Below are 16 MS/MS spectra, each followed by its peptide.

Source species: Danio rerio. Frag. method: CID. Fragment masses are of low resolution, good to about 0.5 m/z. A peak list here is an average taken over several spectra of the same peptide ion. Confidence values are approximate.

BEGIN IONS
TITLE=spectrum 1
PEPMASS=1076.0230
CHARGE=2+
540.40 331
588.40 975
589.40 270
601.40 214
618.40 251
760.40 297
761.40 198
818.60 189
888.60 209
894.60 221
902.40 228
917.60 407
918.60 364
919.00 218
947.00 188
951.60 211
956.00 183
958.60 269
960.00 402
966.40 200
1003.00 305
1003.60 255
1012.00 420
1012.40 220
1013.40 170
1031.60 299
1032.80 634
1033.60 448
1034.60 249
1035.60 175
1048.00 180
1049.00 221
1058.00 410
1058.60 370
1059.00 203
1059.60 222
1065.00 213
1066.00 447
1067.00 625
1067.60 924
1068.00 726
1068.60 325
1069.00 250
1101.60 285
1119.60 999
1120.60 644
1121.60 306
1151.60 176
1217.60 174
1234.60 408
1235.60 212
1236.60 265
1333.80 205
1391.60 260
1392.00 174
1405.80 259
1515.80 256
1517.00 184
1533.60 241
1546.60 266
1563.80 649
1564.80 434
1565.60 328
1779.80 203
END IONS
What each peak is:
588.40	y6
760.40	y8
888.60	y9
1119.60	y11
1234.60	y12
1333.80	y13
1012.00	y19++
618.40	b5
818.60	b7
917.60	b8
1391.60	b12
1563.80	b14
1031.60	y10-NH3
1101.60	y11-H2O
1217.60	y12-NH3
1515.80	y15-H2O
601.40	b5-NH3
1003.00	b19++ or y19-H2O++
1067.00	prec-H2O++
589.40	y6 M+1
1120.60	y11 M+1
1235.60	y12 M+1
1517.00	y15-H2O M+1
1564.80	b14 M+1
Possible identities:
1. KLNFDEAVDAC(cam)KGDGAEIAK	99%
Elemental formula: C91H147N25O33S | Bond coverage: 8 of 19 | Order not shown by the fragments: L2-D5, E6-A7, A10-C11, G13-D14, G15-K20

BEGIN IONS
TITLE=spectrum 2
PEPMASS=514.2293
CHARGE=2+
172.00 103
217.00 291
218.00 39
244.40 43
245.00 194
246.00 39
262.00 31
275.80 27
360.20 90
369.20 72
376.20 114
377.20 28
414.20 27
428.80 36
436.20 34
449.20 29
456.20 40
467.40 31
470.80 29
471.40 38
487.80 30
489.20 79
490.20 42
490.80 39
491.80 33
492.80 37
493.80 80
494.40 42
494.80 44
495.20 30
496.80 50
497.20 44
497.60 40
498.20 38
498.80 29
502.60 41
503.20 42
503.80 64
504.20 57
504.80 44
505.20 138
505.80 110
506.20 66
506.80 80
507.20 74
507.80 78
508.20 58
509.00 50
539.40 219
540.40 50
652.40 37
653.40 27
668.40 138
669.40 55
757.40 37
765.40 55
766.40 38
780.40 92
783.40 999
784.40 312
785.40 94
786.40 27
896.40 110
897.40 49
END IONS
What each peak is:
376.20	y3
539.40	y4
668.40	y5
783.40	y6
896.40	y7
360.20	b3
489.20	b4
652.40	b5
765.40	y6-H2O
245.00	b2 or y2-NH3
505.20	prec-H2O++
377.20	y3 M+1
540.40	y4 M+1
669.40	y5 M+1
784.40	y6 M+1
897.40	y7 M+1
Possible identities:
1. MLDEYNSR	99%
Elemental formula: C42H66N12O16S | Bond coverage: 5 of 7 | Order not shown by the fragments: N6-R8

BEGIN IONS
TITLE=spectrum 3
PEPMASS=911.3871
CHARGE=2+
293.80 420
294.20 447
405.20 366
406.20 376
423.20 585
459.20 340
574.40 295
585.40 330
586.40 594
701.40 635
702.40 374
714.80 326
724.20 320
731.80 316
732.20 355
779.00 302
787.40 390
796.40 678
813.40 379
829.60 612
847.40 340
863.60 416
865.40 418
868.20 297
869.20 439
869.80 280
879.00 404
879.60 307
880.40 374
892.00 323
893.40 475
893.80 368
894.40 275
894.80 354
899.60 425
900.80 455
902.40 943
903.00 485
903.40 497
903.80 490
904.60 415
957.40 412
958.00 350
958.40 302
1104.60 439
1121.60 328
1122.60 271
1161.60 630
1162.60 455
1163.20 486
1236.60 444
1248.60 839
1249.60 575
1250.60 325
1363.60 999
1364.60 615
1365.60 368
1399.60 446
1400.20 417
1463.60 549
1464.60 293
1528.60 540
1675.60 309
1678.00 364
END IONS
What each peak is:
294.20	y2
423.20	y3
586.40	y4
701.40	y5
957.40	y7
1104.60	y8
1161.60	y9
1248.60	y10
1363.60	y11
731.80	y12++
796.40	y13++
459.20	b4
574.40	b5
865.40	b8
1121.60	b10
1236.60	b11
1399.60	b12
1528.60	b13
847.40	b8-H2O
902.40	prec-H2O++
702.40	y5 M+1
1122.60	b10 M+1
1162.60	y9 M+1
1249.60	y10 M+1
1364.60	y11 M+1
Possible identities:
1. MVEVDSGM(ox)QQDYEFK	99%
Elemental formula: C77H116N18O29S2 | Bond coverage: 11 of 14 | Order not shown by the fragments: M1-V2, F14-K15

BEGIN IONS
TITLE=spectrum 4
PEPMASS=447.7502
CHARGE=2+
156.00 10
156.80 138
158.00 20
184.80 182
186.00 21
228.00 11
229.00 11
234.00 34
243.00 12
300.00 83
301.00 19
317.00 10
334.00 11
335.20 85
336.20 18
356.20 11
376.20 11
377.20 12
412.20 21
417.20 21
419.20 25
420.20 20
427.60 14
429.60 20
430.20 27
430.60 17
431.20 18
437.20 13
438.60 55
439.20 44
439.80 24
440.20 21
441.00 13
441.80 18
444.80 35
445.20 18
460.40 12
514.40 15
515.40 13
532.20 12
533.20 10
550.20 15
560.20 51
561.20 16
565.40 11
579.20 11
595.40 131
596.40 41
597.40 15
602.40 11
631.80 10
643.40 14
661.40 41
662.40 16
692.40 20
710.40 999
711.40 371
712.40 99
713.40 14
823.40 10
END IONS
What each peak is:
234.00	y2
335.20	y3
595.40	y5
710.40	y6
412.20	y7++
184.80	b2
300.00	b3
560.20	b5
661.40	b6
692.40	y6-H2O
156.80	a2
419.20	a4
561.20	b5 M+1
596.40	y5 M+1
662.40	b6 M+1
711.40	y6 M+1
Possible identities:
1. ALDFITSK	98%
Elemental formula: C41H67N9O13 | Bond coverage: 5 of 7 | Order not shown by the fragments: F4-I5, S7-K8

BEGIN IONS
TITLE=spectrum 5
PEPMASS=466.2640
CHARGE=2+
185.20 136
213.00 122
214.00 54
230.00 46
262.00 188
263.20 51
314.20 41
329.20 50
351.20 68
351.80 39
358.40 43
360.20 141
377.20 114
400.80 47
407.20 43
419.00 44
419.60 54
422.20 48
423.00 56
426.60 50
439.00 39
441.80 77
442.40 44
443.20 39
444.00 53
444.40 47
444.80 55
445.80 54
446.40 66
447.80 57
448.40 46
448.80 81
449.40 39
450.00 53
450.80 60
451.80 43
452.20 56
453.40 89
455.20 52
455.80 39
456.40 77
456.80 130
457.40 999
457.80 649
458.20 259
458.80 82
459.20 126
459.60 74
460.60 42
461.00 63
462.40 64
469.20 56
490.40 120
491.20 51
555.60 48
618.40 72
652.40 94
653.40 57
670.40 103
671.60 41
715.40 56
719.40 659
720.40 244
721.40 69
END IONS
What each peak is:
262.00	y2
377.20	y3
490.40	y4
618.40	y5
719.40	y6
213.00	b2
314.20	b3
442.40	b4
670.40	b6
652.40	b6-H2O
185.20	a2
360.20	y3-NH3 or y6++
457.40	prec-H2O++
491.20	y4 M+1
671.60	b6 M+1
720.40	y6 M+1
Possible identities:
1. IVTQIDSR	98%
Elemental formula: C39H70N12O14 | Bond coverage: 5 of 7 | Order not shown by the fragments: I1-V2, S7-R8

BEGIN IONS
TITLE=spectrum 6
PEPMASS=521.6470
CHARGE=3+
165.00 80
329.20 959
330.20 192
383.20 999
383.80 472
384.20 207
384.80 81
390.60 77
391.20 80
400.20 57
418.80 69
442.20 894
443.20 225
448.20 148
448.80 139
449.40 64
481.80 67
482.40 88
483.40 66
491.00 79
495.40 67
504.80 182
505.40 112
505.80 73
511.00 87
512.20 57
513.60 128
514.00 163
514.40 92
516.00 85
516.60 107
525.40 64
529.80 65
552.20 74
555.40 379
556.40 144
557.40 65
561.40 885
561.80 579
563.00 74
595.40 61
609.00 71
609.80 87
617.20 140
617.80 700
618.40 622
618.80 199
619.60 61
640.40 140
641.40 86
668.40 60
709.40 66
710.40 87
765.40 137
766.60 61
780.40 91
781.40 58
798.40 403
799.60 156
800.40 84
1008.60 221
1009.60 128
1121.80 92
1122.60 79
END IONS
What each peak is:
329.20	y3
442.20	y4
555.40	y5
668.40	y6
765.40	y7
383.20	y7++
418.80	y8++
525.40	b5
640.40	b6
798.40	b8
400.20	b8++
448.20	b9++
1008.60	b10
504.80	b10++
1121.80	b11
561.40	b11++
617.80	b12++
511.00	y10-H2O++
709.40	b7-H2O
710.40	b7-NH3
780.40	b8-H2O
609.00	b12-H2O++
516.00	prec-H2O+++
443.20	y4 M+1
556.40	y5 M+1
766.60	y7 M+1
799.60	b8 M+1
1009.60	b10 M+1
Possible identities:
1. LQGLLDSAPLLLPGR	99%
Elemental formula: C71H123N19O20 | Bond coverage: 8 of 14 | Order not shown by the fragments: L1-L5, P13-R15

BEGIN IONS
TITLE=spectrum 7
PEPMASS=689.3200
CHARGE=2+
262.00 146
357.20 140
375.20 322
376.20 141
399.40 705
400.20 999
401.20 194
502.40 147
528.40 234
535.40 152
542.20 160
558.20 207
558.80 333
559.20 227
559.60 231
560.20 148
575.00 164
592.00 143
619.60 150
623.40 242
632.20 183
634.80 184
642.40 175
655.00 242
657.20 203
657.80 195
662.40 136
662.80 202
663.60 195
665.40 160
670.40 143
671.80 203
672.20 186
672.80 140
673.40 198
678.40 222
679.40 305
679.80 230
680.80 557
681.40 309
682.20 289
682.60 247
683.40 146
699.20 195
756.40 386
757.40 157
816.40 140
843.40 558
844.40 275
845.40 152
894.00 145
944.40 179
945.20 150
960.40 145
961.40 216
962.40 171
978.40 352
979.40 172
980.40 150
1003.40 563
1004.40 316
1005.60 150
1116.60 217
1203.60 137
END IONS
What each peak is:
400.20	y3
528.40	y4
642.40	y5
756.40	y7
843.40	y8
1003.40	y9
502.40	y9++
1116.60	y10
558.80	y10++
262.00	b2
375.20	b3
679.40	b6
978.40	b9
1203.60	b11
357.20	b3-H2O
960.40	b9-H2O
961.40	b9-NH3
680.80	prec-H2O++
401.20	y3 M+1
757.40	y7 M+1
844.40	y8 M+1
979.40	b9 M+1
1004.40	y9 M+1
Possible identities:
1. NFLC(cam)SGGNQPQR	99%
Elemental formula: C56H88N20O19S | Bond coverage: 9 of 11 | Order not shown by the fragments: N1-F2, P10-Q11

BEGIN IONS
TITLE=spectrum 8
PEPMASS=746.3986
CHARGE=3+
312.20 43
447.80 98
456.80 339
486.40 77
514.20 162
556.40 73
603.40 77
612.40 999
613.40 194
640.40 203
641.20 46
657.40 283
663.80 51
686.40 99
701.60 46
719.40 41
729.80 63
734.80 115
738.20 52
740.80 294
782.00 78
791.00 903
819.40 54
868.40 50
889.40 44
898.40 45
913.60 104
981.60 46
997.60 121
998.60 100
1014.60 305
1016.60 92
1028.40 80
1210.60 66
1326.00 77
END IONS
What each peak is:
486.40	y4
701.60	y6
456.80	y8++
514.20	y9++
612.40	y11++
791.00	y14++
898.40	y16++
556.40	b6
657.40	b7
1014.60	b10
1210.60	b12
819.40	b16++
981.60	b19++
603.40	y11-H2O++
782.00	y14-H2O++
312.20	b4-NH3
640.40	b7-NH3
997.60	b10-NH3
740.80	prec-H2O+++
Possible identities:
1. AVASLNTPLFPVDPNTNPIEK	90%
Elemental formula: C101H161N25O32 | Bond coverage: 10 of 20 | Order not shown by the fragments: A1-L5, P8-F10, P11-V12, P14-N15, P18-I19, E20-K21

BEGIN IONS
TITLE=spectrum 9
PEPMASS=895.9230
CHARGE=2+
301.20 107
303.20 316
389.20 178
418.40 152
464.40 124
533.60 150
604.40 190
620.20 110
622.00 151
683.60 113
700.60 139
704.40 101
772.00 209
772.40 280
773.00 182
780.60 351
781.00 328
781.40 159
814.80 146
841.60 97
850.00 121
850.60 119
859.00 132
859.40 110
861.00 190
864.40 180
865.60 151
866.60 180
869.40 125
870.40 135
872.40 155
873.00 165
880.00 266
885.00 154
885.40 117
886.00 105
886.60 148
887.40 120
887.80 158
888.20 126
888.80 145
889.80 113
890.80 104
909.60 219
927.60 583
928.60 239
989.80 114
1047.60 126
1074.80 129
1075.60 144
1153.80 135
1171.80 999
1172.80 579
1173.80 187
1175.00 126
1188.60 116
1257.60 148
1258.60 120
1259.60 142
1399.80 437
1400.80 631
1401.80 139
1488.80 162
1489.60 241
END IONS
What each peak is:
303.20	y2
418.40	y3
604.40	y5
927.60	y8
464.40	y8++
1074.80	y9
1171.80	y10
1399.80	y12
700.60	y12++
780.60	y13++
620.20	b5
864.40	b7
1488.80	b13
909.60	y8-H2O
928.60	y8 M+1
1172.80	y10 M+1
Possible identities:
1. AC(cam)C(cam)PMPFPIIADDKR	99%
Elemental formula: C77H123N21O22S3 | Bond coverage: 8 of 14 | Order not shown by the fragments: A1-C2, P4-M5, P8-I10, A11-D12, K14-R15

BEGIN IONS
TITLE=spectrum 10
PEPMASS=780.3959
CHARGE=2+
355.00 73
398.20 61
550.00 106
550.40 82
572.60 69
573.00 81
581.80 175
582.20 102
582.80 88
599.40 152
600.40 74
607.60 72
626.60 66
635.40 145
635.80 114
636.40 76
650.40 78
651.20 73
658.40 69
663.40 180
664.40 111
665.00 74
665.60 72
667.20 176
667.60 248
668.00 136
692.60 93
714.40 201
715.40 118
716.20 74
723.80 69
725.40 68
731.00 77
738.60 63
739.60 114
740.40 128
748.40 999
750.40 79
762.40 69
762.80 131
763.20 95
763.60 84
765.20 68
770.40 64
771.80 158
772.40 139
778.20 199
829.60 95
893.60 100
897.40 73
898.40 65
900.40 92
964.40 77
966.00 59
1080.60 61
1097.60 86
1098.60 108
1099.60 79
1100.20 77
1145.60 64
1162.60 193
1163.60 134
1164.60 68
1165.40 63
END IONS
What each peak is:
663.40	y5
778.20	y6
893.60	y7
964.40	y8
1162.60	y10
581.80	y10++
398.20	b4
897.40	b9
1145.60	y10-NH3
650.40	b7-NH3
667.20	b7 or y12++
1163.60	y10 M+1
Possible identities:
1. ILGNPTADDM(ox)VNKR	90%
Elemental formula: C64H110N20O23S | Bond coverage: 5 of 13 | Order not shown by the fragments: I1-N4, P5-T6, M10-R14

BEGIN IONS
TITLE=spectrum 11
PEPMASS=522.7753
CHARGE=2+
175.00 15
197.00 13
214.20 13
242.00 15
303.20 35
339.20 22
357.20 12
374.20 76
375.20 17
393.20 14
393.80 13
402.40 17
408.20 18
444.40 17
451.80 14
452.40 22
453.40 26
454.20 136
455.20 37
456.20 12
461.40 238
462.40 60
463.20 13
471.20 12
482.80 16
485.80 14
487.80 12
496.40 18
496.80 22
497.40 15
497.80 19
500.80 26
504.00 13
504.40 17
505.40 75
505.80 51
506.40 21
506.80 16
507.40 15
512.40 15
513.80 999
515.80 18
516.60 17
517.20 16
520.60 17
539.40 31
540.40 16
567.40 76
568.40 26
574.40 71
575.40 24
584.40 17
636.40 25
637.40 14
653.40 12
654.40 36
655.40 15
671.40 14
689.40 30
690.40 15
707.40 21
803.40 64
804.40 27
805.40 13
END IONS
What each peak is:
303.20	y2
374.20	y3
461.40	y4
574.40	y5
689.40	y6
803.40	y7
339.20	b3-NH3
454.20	b4-NH3
567.40	b5-NH3
654.40	b6-NH3
513.80	prec-H2O++
375.20	y3 M+1
455.20	b4-NH3 M+1
462.40	y4 M+1
568.40	b5-NH3 M+1
575.40	y5 M+1
655.40	b6-NH3 M+1
690.40	y6 M+1
804.40	y7 M+1
Possible identities:
1. QINDLSAQR	99%
Elemental formula: C42H73N15O16 | Bond coverage: 6 of 8 | Order not shown by the fragments: Q1-I2, Q8-R9

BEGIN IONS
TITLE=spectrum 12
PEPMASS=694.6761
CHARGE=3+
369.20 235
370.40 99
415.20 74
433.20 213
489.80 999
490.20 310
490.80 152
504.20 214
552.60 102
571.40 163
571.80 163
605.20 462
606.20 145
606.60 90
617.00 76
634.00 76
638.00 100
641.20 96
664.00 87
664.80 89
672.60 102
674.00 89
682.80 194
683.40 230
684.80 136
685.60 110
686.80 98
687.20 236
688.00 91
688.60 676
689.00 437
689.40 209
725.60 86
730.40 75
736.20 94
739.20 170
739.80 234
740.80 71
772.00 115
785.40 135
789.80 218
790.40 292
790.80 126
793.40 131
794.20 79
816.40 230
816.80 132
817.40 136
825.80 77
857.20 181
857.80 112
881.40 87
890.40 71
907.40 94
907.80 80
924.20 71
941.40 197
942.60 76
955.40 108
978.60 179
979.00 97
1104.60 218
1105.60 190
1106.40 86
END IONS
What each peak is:
433.20	y3
504.20	y4
605.20	y5
881.40	y7
978.60	y8
489.80	y8++
571.40	y9++
664.80	y11++
793.40	y14++
907.40	y16++
369.20	b4
941.40	b10
682.80	b13++
739.80	b14++
789.80	b15++
890.40	b17++
415.20	y3-H2O
730.40	b14-H2O++
816.40	b16-H2O++
688.60	prec-H2O+++
606.20	y5 M+1
942.60	b10 M+1
Possible identities:
1. GLVVQGSNGEYPYLTAEER	99%
Elemental formula: C91H140N24O32 | Bond coverage: 12 of 18 | Order not shown by the fragments: G1-V3, G6-N8, G9-E10, E18-R19

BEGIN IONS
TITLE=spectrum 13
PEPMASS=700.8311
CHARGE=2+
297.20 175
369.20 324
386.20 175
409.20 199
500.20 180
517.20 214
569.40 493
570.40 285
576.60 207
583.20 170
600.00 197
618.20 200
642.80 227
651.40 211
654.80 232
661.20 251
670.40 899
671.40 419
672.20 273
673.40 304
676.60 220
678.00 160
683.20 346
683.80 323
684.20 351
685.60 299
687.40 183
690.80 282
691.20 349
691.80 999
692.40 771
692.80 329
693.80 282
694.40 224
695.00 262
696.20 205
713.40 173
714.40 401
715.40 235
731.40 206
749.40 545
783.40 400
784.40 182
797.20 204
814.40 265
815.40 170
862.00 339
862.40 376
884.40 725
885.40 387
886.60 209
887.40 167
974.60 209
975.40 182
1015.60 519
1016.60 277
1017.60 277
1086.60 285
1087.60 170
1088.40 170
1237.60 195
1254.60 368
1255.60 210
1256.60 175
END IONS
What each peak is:
409.20	y3
569.40	y4
670.40	y5
783.40	y6
884.40	y7
1015.60	y8
1086.60	y9
386.20	b4
517.20	b5
618.20	b6
731.40	b7
1254.60	b11
297.20	b3-H2O
369.20	b4-NH3
500.20	b5-NH3
713.40	b7-H2O
714.40	b7-NH3
814.40	b8-H2O
1237.60	b11-NH3
691.80	prec-H2O++
671.40	y5 M+1
715.40	b7-NH3 M+1
784.40	y6 M+1
885.40	y7 M+1
1016.60	y8 M+1
1087.60	y9 M+1
1255.60	b11 M+1
Possible identities:
1. ANEAMTLTC(cam)YVK	99%
Elemental formula: C59H97N15O20S2 | Bond coverage: 8 of 11 | Order not shown by the fragments: A1-E3, Y10-V11

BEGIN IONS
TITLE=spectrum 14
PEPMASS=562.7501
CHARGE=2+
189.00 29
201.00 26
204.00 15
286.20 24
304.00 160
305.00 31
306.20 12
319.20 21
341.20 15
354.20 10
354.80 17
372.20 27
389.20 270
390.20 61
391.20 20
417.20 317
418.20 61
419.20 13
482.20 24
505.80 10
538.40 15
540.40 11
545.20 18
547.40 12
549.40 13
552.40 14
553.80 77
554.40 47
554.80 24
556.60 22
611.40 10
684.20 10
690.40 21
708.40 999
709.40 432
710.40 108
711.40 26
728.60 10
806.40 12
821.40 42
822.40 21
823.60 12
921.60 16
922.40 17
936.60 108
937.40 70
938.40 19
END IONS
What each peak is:
319.20	y3
482.20	y4
708.40	y6
821.40	y7
936.60	y8
189.00	b2
304.00	b3
417.20	b4
690.40	y6-H2O
286.20	b3-H2O
389.20	a4
553.80	prec-H2O++
418.20	b4 M+1
709.40	y6 M+1
822.40	y7 M+1
937.40	y8 M+1
Possible identities:
1. GMDIPEYDGK	99%
Elemental formula: C48H73N11O18S | Bond coverage: 5 of 9 | Order not shown by the fragments: G1-M2, P5-E6, D8-K10

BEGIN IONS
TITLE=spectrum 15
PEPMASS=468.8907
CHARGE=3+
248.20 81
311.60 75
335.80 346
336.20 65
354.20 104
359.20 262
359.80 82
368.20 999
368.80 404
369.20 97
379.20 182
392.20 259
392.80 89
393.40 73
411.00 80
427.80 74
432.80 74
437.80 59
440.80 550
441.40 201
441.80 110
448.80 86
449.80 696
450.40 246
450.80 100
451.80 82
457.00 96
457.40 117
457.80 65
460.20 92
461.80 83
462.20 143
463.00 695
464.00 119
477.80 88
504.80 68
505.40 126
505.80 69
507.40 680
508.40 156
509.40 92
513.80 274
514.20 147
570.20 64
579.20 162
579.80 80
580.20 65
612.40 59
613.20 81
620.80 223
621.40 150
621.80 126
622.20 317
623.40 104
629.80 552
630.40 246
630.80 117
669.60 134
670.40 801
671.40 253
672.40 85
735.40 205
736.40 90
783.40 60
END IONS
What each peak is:
248.20	y2
379.20	y3
507.40	y4
670.40	y5
335.80	y5++
783.40	y6
622.20	b6
311.60	b6++
735.40	b7
368.20	b7++
513.80	b9++
629.80	b11++
504.80	b9-H2O++
392.20	y6++ or a4
440.80	b8-H2O++ or y7-H2O++
449.80	y7++ or b8++
463.00	prec-H2O+++
508.40	y4 M+1
671.40	y5 M+1
736.40	b7 M+1
Possible identities:
1. NHAPSDLYQMTK	99%
Elemental formula: C60H93N17O20S | Bond coverage: 6 of 11 | Order not shown by the fragments: N1-D6

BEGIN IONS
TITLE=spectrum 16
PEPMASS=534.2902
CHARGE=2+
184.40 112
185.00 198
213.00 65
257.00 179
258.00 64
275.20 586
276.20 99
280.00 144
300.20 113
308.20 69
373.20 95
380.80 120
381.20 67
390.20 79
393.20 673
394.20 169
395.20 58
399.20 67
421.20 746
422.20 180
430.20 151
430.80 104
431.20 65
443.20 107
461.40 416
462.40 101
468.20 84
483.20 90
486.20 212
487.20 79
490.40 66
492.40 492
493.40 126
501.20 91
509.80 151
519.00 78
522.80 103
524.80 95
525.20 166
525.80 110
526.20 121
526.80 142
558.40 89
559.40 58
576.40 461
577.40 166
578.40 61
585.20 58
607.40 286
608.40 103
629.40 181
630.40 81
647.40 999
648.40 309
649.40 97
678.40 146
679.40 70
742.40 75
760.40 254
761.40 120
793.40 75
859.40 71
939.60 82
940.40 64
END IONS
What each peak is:
275.20	y2
390.20	y3
461.40	y4
576.40	y5
647.40	y6
760.40	y7
380.80	y7++
859.40	y8
308.20	b3
421.20	b4
492.40	b5
607.40	b6
678.40	b7
793.40	b8
373.20	y3-NH3
558.40	y5-H2O
629.40	y6-H2O
742.40	y7-H2O
939.60	y9-NH3
525.20	prec-H2O++
422.20	b4 M+1
462.40	y4 M+1
493.40	b5 M+1
577.40	y5 M+1
608.40	b6 M+1
630.40	y6-H2O M+1
648.40	y6 M+1
679.40	b7 M+1
761.40	y7 M+1
Possible identities:
1. Q(pyro)PVIADADKK	99%
Elemental formula: C47H78N12O16 | Bond coverage: 7 of 9 | Order not shown by the fragments: Q1-P2